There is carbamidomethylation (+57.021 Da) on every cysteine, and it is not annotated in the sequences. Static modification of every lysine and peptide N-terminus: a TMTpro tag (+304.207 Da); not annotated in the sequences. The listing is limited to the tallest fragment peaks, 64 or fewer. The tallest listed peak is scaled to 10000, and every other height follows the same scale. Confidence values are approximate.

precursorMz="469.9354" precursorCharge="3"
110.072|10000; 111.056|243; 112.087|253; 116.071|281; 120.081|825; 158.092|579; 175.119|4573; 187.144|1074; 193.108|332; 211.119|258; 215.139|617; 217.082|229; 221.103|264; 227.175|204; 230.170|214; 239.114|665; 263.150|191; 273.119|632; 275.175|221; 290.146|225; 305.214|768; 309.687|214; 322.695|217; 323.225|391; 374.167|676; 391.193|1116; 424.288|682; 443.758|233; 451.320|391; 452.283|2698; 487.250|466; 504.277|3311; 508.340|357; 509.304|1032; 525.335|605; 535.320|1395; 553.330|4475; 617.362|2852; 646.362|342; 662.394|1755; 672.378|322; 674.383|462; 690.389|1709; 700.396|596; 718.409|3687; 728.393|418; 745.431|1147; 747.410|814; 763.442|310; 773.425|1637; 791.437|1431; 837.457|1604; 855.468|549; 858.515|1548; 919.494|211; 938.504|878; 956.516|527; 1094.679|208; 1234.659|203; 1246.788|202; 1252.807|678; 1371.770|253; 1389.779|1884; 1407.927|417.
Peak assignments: {"y1 +R": 175.119, "y2 +D": 290.146, "y3 +T": 391.193, "y4 +L": 504.277, "y5 +I": 617.362, "y6 +T": 718.409, "y7 +H": 855.468, "y8 +T": 956.516, "b1 +F": 452.283, "b2 +T": 553.330, "b3 +H": 690.389, "b4 +T": 791.437, "b6^2+ +IL": 509.304, "y1-NH3": 158.092, "y2-NH3": 273.119, "y3-NH3": 374.167, "y4-NH3": 487.250, "y6-H2O": 700.396, "y7-H2O": 837.457, "y8-H2O": 938.504, "b2-H2O": 535.320, "b3-H2O": 672.378, "b4-H2O": 773.425, "b5-H2O^2+": 443.758, "a1": 424.288, "a2": 525.335, "a3": 662.394, "a4": 763.442, "int(TI-CO)": 187.144, "int(TH-CO)": 211.119, "int(TI)": 215.139, "int(TD)": 217.082, "int(TH-H2O)": 221.103, "int(IL)": 227.175, "int(TH)": 239.114, "immonium H": 110.072, "immonium R-NH3": 112.087, "immonium F": 120.081, "intact tag": 305.214}
Likeliest peptide: FTHTILTDR - 99%
Modifications: only the fixed ones; Chemical formula: C57[13C]7H103N15[15N]2O18; Monoisotopic mass: 1406.7843 Da; Bonds covered: 8 of 8; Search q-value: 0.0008; From protein: Interleukin-1 receptor-associated kinase 4 (IRAK4, A0A9F2KVA3); Residues: 344-352; Taxon: Python bivittatus; Residues the ladder does not order: none

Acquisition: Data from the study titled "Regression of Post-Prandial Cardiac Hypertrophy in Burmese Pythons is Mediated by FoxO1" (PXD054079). The sample is from Python bivittatus. Experimental condition: material: heart ventricle tissue; mixed: pooled feeding timepoints (TMT multiplex). Protein cleavage by trypsin. The mass spectrometer was Q Exactive HF-X. Multiply charged fragments may be listed at their singly charged m/z, since the data were charge-deconvoluted.